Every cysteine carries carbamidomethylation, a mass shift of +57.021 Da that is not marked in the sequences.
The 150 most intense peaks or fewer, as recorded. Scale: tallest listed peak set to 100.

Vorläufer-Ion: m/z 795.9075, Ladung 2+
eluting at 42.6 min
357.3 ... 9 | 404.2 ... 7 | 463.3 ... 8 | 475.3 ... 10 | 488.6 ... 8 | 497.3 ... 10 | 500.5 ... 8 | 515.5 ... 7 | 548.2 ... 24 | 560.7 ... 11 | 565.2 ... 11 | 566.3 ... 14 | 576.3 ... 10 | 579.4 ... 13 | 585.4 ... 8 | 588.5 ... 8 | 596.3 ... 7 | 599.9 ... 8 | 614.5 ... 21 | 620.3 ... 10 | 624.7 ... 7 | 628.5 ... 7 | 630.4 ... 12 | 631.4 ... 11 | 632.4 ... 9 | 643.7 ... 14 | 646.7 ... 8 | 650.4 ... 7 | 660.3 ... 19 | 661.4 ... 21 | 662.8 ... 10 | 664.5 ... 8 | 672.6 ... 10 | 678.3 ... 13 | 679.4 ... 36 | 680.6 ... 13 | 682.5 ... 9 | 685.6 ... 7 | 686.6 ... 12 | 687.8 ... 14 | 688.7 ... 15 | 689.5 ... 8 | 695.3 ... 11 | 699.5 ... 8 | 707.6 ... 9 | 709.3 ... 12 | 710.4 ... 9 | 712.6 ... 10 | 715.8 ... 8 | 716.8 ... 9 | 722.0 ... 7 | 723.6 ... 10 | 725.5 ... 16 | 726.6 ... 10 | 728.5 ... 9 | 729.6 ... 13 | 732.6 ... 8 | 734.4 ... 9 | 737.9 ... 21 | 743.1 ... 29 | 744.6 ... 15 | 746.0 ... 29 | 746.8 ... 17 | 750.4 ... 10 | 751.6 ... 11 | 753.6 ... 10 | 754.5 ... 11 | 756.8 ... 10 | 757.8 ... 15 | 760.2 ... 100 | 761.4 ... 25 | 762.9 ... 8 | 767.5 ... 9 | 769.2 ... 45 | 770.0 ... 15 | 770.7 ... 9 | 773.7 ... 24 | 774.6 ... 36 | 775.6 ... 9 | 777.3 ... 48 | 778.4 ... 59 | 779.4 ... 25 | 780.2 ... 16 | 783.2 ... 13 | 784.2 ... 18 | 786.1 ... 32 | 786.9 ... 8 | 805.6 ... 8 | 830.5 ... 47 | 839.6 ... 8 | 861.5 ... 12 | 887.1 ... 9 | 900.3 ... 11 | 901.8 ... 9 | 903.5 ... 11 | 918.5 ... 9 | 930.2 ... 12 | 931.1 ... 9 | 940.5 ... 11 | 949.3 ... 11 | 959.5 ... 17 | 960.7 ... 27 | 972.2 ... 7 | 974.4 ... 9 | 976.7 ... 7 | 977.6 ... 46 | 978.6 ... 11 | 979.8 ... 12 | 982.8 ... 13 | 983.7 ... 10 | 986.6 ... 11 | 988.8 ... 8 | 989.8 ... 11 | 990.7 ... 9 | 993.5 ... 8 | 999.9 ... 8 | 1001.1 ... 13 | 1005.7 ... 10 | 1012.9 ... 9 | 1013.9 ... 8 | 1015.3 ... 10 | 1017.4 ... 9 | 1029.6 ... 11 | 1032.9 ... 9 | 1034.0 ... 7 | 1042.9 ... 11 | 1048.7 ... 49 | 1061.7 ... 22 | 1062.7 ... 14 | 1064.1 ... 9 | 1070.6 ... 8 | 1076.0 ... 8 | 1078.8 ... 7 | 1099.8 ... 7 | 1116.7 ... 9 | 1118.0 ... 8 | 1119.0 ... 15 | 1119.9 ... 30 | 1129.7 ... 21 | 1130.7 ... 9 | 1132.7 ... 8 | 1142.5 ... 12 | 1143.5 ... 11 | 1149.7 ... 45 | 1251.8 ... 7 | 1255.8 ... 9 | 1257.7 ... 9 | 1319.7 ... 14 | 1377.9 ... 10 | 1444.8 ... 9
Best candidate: VNDLTAFNQLADAAK
Assignment confidence: confident
Other candidates: none found
PTMs: none; Chemical formula: C69H111N19O24; Monoisotopic mass: 1589.8049 Da; Precursor error: -2.8 ppm; Matched intensity: 13%; Bond coverage: 8 of 14; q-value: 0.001; From protein: Large ribosomal subunit protein bL20 (rplT, P55873); Termini: one end was not made by the enzyme
Identified fragments:
y10	1048.7
y8	830.5
y9	977.6
y11	1149.7
b6	614.5
y9 isotope	978.6
b9-NH3	986.6
y5	475.3
b10	1116.7
b14	1444.8
y6	588.5
a5	515.5
y4	404.2
b6-H2O	596.3

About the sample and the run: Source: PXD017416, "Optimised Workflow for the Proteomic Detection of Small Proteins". Material from Bacillus subtilis subsp. subtilis str. 168 was analysed. Conditions of this sample: strain: 168 trp+; material: cells (intracellular proteins); extract: Lys-C digest; method: LTQ Orbitrap Elite, CID. The fragmentation method was CID. The fragment scans are low resolution (about ±0.5 m/z).